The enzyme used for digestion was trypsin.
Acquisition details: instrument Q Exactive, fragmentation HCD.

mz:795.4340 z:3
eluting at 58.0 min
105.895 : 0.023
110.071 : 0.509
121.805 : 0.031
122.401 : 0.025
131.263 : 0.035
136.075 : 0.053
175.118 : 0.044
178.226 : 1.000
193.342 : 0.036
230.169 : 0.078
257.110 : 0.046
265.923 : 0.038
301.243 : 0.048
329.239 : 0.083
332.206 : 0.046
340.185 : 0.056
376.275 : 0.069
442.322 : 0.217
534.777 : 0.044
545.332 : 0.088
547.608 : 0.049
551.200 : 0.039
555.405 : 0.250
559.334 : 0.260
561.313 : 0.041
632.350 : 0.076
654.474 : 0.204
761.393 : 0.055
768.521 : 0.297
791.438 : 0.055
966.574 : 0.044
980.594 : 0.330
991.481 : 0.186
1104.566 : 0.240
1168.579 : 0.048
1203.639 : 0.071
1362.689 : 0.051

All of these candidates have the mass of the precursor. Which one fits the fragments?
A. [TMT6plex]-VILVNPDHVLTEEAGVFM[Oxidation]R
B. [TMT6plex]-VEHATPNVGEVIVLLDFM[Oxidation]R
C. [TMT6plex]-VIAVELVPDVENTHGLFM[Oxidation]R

A, [TMT6plex]-VILVNPDHVLTEEAGVFM[Oxidation]R.

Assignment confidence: 0.99
Annotation:
* 110.071 = Imm-H
* 175.118 = y1
* 230.169 = cleaved tag
* 301.243 = a1
* 329.239 = b1
* 442.322 = b2
* 555.405 = b3
* 559.334 = b8²⁺
* 561.313 = y5-CH4SO
* 632.350 = y6-CH4SO
* 654.474 = b4
* 761.393 = y7-CH4SO
* 768.521 = b5
* 980.594 = b7
* 991.481 = y9-CH4SO
* 1104.566 = y10-CH4SO
* 1168.579 = y10
* 1203.639 = y11-CH4SO